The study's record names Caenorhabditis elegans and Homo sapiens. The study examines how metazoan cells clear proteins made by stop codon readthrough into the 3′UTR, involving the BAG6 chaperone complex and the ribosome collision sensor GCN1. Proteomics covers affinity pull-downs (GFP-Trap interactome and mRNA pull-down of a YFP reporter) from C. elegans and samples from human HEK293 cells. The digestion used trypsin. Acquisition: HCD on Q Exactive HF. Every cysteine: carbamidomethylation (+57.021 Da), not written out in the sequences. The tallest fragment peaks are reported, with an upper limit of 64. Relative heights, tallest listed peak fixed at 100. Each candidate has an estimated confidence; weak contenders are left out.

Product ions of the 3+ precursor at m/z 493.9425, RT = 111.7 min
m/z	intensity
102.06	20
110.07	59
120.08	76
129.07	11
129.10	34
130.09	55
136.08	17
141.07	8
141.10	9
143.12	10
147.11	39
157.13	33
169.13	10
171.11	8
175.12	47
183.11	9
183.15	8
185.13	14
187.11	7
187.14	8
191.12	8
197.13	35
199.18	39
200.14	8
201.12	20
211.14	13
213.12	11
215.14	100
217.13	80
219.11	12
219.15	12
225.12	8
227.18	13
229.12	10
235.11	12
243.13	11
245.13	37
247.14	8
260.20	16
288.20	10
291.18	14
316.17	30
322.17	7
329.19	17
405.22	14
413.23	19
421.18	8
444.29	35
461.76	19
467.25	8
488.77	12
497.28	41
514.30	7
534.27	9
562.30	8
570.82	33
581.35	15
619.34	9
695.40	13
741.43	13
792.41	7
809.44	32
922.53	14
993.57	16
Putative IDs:
- ELPFAINNHGVLR [0.99]
Modifications: none; Monoisotopic mass: 1478.7994 Da; Explained intensity: 65%; From protein: Calsyntenin-1 (casy-1, G5ED46); Protein positions: 188-200
Fragment assignments:
102.06: a(1)
110.07: immonium H
120.08: immonium F
157.13: internal AI-CO
175.12: y(1)
183.15: internal LP-CO
185.13: internal AI
191.12: internal FA-CO
211.14: internal LP
215.14: a(2)
217.13: internal PF-CO
219.11: internal FA
225.12: b(2)-H2O
243.13: b(2)
245.13: internal PF
288.20: y(2)
291.18: y(5)++
316.17: internal PFA
322.17: b(3)-H2O
405.22: y(7)++
413.23: y(11)+++
444.29: y(4)
461.76: y(8)++
488.77: y(9)-NH3++
497.28: y(9)++
562.30: y(10)-NH3++
570.82: y(10)++
581.35: y(5)
619.34: y(11)++
695.40: y(6)
792.41: y(7)-NH3
809.44: y(7)
922.53: y(8)
993.57: y(9)